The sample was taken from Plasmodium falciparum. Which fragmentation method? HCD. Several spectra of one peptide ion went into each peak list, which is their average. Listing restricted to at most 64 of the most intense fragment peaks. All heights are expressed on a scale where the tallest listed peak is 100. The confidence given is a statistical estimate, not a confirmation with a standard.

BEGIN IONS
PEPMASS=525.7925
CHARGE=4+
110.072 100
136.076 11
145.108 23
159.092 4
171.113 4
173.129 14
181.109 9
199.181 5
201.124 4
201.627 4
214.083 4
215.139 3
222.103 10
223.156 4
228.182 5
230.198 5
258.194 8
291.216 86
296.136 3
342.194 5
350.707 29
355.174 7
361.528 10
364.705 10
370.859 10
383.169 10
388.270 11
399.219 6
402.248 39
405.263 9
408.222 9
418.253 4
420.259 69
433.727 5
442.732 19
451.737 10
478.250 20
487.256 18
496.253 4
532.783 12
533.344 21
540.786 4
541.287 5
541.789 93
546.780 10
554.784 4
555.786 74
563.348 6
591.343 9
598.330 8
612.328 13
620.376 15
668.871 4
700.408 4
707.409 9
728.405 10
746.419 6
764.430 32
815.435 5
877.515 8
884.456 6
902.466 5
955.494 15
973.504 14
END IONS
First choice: [iTRAQ4plex]-IFWHSSAHILGSSLEK[iTRAQ4plex]
Reliability: 0.99
Calculated monoisotopic mass: 2099.1407 Da
Residues whose order the peaks leave open: none
Ions assigned:
ion	m/z
y1	291.22
y2	420.26
y3	533.34
y4	620.38
y5	707.41
y6	764.43
y7	877.52
b1	258.19
b2	405.26
b3	591.34
b4	728.41
b4^2	364.71
b5	815.44
b5^2	408.22
b6	902.47
b6^2	451.74
b7	973.50
b7^2	487.26
b8^2	555.79
b8^3	370.86
b9^2	612.33
b10^2	668.87
y2-H2O	402.25
y2-H2O^2	201.63
y6-H2O	746.42
b5-H2O^2	399.22
b6-H2O	884.46
b6-H2O^2	442.73
b7-H2O	955.49
b7-H2O^2	478.25
b8-H2O^2	546.78
a1	230.20
a3	563.35
a4	700.41
internal LG	171.11
internal SL-CO	173.13
internal SL	201.12
internal SAH	296.14
internal HSSA	383.17
immonium H	110.07
immonium W	159.09
cleaved tag	145.11